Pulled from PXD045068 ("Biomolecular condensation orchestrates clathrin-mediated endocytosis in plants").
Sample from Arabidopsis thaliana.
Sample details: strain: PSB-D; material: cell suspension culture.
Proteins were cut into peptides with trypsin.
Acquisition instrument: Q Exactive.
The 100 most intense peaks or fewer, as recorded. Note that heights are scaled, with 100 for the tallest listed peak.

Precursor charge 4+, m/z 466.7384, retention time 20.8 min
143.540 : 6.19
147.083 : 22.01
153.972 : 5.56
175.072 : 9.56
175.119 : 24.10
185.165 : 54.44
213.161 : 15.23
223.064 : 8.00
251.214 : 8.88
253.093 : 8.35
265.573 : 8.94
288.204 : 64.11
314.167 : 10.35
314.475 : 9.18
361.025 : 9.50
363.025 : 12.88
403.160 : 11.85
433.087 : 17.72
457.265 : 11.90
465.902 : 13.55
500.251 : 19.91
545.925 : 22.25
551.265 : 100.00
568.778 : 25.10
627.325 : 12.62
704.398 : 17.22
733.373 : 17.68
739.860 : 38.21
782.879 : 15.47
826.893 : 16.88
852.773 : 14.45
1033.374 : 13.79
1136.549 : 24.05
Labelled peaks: 175.12: y1 +R; 288.20: y2 +L; 627.33: y5 +SHD; 314.17: y5++; 500.25: y8++ +DKE; 1136.55: y9 +H; 568.78: y9++; 782.88: y13++; 551.27: y14+++ +S; 213.16: b2 +IV; 185.17: a2; 175.07: int(SS); 253.09: int(HD); 403.16: int(SSNN)
Proposed sequence: IVSSNNIHDKESHDLR, strong
Modified residues: none
Calculated mass: 1862.9235 Da
Error: +0.5 ppm
Matched intensity: 59%
Cleavages seen: 7 of 15
Neutral mass: 1862.924 Da
Residues whose order the peaks leave open: I1-V2, S4-I7, D9-E11, S12-D14